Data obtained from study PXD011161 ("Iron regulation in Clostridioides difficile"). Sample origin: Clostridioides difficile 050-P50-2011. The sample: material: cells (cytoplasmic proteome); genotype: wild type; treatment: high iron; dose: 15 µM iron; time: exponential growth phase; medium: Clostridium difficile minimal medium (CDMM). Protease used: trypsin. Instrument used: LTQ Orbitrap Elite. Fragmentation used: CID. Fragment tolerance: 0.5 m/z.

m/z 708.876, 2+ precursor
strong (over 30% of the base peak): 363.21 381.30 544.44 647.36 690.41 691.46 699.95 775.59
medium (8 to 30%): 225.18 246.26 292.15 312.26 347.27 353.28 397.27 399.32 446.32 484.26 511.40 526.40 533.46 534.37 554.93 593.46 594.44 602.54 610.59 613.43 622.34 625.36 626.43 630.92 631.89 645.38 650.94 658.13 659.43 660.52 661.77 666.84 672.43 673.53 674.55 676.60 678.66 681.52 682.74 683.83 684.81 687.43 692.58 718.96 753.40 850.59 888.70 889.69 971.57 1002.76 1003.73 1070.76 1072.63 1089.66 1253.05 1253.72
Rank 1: VNNSNLQNSVTVK (0.99)
Elemental formula: C58H101N19O22
Calculated mass: 1415.7369 Da
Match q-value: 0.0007
Order taken from the database: V12-K13
Annotation: 246.26 (y2) | 347.27 (y3) | 446.32 (y4) | 533.46 (y5) | 647.36 (y6) | 775.59 (y7) | 888.70 (y8) | 1002.76 (y9) | 1089.66 (y10) | 602.54 (y11^2) | 659.43 (y12^2) | 971.57 (b9) | 1070.76 (b10) | 1072.63 (y10-17) | 397.27 (b4-18) | 511.40 (b5-18) | 625.36 (b6-17) | 753.40 (b7-17) | 1253.72 (b12-17) | 699.95 (precursor-18^2) | 1003.73 (y9 13C)